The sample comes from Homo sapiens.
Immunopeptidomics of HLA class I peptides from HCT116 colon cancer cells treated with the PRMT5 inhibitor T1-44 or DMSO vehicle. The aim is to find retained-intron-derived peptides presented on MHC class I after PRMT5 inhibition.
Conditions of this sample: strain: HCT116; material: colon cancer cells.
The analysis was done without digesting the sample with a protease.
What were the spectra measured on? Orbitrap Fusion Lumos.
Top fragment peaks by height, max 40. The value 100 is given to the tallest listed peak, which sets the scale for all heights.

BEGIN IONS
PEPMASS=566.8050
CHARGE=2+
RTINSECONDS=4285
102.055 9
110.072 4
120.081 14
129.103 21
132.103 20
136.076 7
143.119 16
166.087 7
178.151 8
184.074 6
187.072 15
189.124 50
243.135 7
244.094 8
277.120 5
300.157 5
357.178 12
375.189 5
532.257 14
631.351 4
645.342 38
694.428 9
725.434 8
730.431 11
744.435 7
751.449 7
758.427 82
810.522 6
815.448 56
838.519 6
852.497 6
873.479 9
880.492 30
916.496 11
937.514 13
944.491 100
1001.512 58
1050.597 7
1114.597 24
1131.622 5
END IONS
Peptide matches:
  RLM(ox)DLLGEGL, 99%
Modified residues: oxidation on M3; Elemental formula: C48H85N13O16S; Calculated mass: 1131.5958 Da; Mass error: -0.3 ppm; Matched intensity: 76%; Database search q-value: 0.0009; Species: Homo sapiens; Neutral mass: 1131.595 Da; Order not shown by the fragments: R1-D4
Assigned peaks: 102.055 imm E, 132.103 y1, 187.072 internal GE, 189.124 y2, 244.094 internal GEG, 300.157 y3-H2O, 357.178 y4-H2O, 375.189 y4, 532.257 b4, 645.342 b5, 694.428 b6-CH4SO, 730.431 a6, 751.449 b7-CH4SO, 758.427 b6, 815.448 b7, 880.492 b8-CH4SO, 916.496 a8, 937.514 b9-CH4SO, 944.491 b8, 1001.512 b9